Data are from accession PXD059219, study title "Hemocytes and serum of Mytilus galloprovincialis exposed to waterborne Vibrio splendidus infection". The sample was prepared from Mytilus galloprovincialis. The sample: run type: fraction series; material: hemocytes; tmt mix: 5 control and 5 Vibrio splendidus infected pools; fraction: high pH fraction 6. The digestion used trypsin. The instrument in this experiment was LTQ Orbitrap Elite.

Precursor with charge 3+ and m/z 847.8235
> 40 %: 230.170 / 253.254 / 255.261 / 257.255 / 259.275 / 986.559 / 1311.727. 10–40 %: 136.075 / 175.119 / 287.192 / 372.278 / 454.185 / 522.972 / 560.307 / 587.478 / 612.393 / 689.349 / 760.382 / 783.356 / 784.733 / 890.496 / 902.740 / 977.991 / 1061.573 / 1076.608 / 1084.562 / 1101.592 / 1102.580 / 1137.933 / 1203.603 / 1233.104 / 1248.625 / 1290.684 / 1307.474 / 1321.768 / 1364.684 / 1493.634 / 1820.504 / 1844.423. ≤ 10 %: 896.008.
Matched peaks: 175.119 = y(1) | 230.170 = intact tag | 287.192 = b(1) | 372.278 = a(2) | 560.307 = b(3) | 689.349 = b(4) | 760.382 = b(5) | 986.559 = y(9) | 1084.562 = y(10)-NH3 | 1101.592 = y(10) | 1311.727 = y(12)
Call: [+229.1629]-GIC[+57.0215]EALK[+229.1629]PLDNLSVEGLVR - 0.90
PTMs: a TMT 6/10/11-plex tag on the N-terminus, carbamidomethylation on C3 and a TMT 6/10/11-plex tag on K7 | Chemical formula: C106[13C]8H195N27[15N]2O33S | Calculated mass: 2540.4402 Da | Mass error: +3.3 ppm | Bonds covered: 8 of 18 | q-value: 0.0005 | Protein: Dynein heavy chain 1, cytosolic (MGAL_10B028898, A0A8B6BRE7) | Position in protein: 897-915 | Order not fixed by the main ion series: I2-C3, L6-K7, P8-L9, N11-V18